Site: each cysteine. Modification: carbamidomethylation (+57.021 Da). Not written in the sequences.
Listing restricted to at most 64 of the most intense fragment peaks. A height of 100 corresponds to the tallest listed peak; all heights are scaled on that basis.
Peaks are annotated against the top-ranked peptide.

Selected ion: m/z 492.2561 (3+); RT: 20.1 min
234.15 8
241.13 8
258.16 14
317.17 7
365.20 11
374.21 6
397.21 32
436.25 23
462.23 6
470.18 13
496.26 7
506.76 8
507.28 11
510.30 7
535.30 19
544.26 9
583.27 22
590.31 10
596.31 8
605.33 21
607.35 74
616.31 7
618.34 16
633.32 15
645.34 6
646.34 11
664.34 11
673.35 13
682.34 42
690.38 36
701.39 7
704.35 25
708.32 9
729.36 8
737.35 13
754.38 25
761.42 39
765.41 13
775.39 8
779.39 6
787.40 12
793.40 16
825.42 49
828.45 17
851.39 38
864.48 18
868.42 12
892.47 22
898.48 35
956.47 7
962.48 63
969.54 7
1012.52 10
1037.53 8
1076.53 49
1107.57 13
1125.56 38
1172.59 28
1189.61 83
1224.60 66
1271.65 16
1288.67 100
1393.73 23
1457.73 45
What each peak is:
* 258.16 = a2
* 365.20 = LNH internal
* 397.21 = y3
* 470.18 = NHAM[Oxidation] internal
* 496.26 = b4-NH3
* 510.30 = y4
* 607.35 = y5
* 633.32 = b5-NH3
* 690.38 = y6-CH4SO
* 704.35 = b6-NH3
* 754.38 = y6
* 761.42 = y7-CH4SO
* 825.42 = y7
* 851.39 = b7-NH3
* 868.42 = b7
* 898.48 = y8-CH4SO
* 962.48 = y8
* 1012.52 = y9-CH4SO
* 1076.53 = y9
* 1172.59 = y10-NH3
* 1189.61 = y10
* 1224.60 = b10-NH3
* 1271.65 = y11-NH3
* 1288.67 = y11
Proposed sequence: WVLNHAM[Oxidation]PIYSK (99%)
Modifications: oxidation on M7 | Mass error: +1.8 ppm | Bonds covered: 9 of 11 | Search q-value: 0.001 | Observed mass: 1473.746 Da | Order not fixed by the main ion series: Y10-K12

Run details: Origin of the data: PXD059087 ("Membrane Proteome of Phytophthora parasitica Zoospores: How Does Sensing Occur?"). Sample source (organism): Phytophthora nicotianae. Sample conditions: material: zoospore flagella membrane fraction; time: zoospore stage; medium: V8 liquid medium, then 2% water agar for 7 days, zoospores released in water; extract: membrane-enriched (Mem-PER), SDS-PAGE gel band in-gel tryptic digest. The digesting enzyme was trypsin. Spectrometer: timsTOF Pro.